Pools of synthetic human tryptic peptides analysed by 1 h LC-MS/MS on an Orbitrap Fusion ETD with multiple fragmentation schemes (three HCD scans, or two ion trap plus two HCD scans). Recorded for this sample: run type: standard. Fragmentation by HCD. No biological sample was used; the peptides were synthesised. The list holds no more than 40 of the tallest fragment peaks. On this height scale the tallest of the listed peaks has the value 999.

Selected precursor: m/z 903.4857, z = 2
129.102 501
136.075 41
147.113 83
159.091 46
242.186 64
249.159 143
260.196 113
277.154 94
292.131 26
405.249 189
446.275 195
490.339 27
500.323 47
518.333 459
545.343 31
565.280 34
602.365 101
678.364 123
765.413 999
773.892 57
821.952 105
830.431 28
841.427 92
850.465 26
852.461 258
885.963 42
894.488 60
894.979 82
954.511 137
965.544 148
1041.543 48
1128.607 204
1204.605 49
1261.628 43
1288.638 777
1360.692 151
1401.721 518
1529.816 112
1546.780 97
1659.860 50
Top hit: YLKIC(+57.02)YLSYGVWLK
Certainty: 99%
Monoisotopic mass: 1804.9586 Da; Matched intensity: 99%; Precursor neutral mass: 1804.957 Da
Peak annotations:
129.102 → y1-H2O
136.075 → imm Y
147.113 → y1
159.091 → imm W
242.186 → y2-H2O
249.159 → a2
260.196 → y2
277.154 → b2
405.249 → b3
446.275 → y3
490.339 → a4
500.323 → b4-H2O
518.333 → b4
545.343 → y4
565.280 → int. KIC(+57.02)Y
602.365 → y5
678.364 → b5
765.413 → y12++
773.892 → b12++
821.952 → y13++
830.431 → b13++
841.427 → b6
852.461 → y7
894.488 → precursor-H2O++
894.979 → precursor-NH3++
954.511 → b7
965.544 → y8
1041.543 → b8
1128.607 → y9
1204.605 → b9
1261.628 → b10
1288.638 → y10
1360.692 → b11
1401.721 → y11
1529.816 → y12
1546.780 → b12
1659.860 → b13